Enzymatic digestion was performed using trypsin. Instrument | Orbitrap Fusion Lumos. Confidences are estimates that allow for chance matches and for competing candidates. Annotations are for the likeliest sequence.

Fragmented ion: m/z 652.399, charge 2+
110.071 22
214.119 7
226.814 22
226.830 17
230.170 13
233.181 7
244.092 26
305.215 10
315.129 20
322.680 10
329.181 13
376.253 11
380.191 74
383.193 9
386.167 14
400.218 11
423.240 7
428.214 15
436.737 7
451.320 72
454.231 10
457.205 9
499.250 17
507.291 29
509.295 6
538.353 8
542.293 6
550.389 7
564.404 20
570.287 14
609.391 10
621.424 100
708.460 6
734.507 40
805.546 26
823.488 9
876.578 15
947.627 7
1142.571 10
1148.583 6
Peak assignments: 214.119: int(AAA); 244.092: b3; 305.215: intact tag; 400.218: a5; 428.214: b5; 451.320: y1; 499.250: b6; 542.293: a7; 564.404: y2; 570.287: b7; 621.424: y3; 734.507: y4; 805.546: y5; 876.578: y6; 947.627: y7
Putative peptide: AGDIAAAIGLK(tmtpro)
Estimated confidence: firm
Lower-ranked matches: none close
Modifications: a TMTpro tag on K11 | Chemical formula: C52[13C]7H103N13[15N]2O17 | Calculated monoisotopic mass: 1302.7832 Da | Cleavages seen: 8 of 10 | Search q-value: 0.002 | Stretches of unproven order: A1-D3